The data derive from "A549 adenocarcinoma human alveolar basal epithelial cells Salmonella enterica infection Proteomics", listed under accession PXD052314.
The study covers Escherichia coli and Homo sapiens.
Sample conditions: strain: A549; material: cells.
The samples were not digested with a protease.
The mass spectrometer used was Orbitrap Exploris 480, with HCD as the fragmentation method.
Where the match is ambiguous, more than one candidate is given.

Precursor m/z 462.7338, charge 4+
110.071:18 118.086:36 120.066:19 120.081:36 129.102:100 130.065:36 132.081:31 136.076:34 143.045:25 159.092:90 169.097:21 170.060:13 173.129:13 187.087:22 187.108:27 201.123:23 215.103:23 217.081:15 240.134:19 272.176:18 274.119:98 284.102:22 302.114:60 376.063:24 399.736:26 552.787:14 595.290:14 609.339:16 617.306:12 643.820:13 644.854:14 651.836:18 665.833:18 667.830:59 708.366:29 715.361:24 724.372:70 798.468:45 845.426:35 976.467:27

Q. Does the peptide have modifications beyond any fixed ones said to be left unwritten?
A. No, nothing to report.

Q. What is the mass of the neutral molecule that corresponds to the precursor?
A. The calculation (m/z − 1.00728) × 4 returns 1846.906 Da.

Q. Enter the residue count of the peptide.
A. It has 15 residues.

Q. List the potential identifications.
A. VDWLTEKMHARDFTV (prob. 99%)

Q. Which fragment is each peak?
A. imm(H) = 110.071, y(1) = 118.086, imm(F) = 120.081, imm(W) = 159.092, a(2) = 187.108, y(2)-H2O = 201.123, b(2) = 215.103, int(DW-CO) = 274.119, int(DW) = 302.114, y(9)++ = 552.787, y(10)++ = 617.306, y(11)++ = 667.830, y(6) = 708.366, y(12)-H2O++ = 715.361, y(12)++ = 724.372, y(7) = 845.426, y(8) = 976.467